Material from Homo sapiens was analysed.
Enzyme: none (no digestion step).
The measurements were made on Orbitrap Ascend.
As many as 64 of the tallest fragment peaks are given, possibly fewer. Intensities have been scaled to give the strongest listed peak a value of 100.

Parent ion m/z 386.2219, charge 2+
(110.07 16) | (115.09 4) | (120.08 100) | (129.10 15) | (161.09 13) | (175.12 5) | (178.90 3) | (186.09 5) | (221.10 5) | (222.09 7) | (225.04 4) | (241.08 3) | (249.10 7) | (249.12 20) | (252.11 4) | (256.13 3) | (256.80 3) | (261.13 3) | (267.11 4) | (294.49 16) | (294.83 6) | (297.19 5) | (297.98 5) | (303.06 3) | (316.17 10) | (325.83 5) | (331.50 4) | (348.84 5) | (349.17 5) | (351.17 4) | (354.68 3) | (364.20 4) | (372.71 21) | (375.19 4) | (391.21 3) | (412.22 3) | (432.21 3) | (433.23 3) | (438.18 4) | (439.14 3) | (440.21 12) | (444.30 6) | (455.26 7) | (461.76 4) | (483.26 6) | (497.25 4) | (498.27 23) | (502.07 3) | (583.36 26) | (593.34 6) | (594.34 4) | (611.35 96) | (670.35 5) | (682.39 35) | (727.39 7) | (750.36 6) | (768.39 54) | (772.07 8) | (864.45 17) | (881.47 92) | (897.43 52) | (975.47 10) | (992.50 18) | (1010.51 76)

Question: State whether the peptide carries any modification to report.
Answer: No, none.

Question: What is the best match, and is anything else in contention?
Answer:
1. KPASGGLAA (confidence 0.95)

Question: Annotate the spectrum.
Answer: 611.35 = b7+; 682.39 = b8+; 583.36 = a7+; 498.27 = b6+; 161.09 = y2+; 593.34 = b7-H2O+; 297.19 = b3+